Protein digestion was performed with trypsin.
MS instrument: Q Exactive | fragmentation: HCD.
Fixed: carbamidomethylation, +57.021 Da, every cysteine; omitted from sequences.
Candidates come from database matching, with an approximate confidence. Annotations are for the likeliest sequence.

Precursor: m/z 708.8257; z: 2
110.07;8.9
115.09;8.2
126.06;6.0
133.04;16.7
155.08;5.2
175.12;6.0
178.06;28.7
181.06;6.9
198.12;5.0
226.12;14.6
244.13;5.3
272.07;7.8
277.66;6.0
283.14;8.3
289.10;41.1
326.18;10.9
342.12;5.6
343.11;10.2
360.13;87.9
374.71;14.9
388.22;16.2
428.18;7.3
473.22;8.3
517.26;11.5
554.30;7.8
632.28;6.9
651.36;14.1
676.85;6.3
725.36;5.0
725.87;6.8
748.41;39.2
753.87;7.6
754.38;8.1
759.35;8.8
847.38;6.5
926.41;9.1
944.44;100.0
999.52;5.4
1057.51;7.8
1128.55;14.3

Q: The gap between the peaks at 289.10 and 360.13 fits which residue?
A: A difference of 71.03 is observed; it matches alanine (A), residue mass 71.04.

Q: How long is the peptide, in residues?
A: Number of residues: 13.

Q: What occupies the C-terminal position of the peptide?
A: The residue is lysine (K).

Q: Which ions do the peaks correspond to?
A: 388.22 is y4, 517.26 is y5 +E, 632.28 is y6 +D, 847.38 is y8 +SQ, 944.44 is y9 +P, 1057.51 is y10 +L, 1128.55 is y11 +A, 289.10 is b2 +CQ, 360.13 is b3 +A, 473.22 is b4 +L, 926.41 is y9-18, 272.07 is b2-17, 342.12 is b3-18, 343.11 is b3-17, 133.04 is a1, 155.08 is internal GP, 428.18 is internal PSQD

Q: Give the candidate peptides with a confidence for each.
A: CQALPSQDEGPSK, 99%

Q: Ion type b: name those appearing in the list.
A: b2, b3 and b4.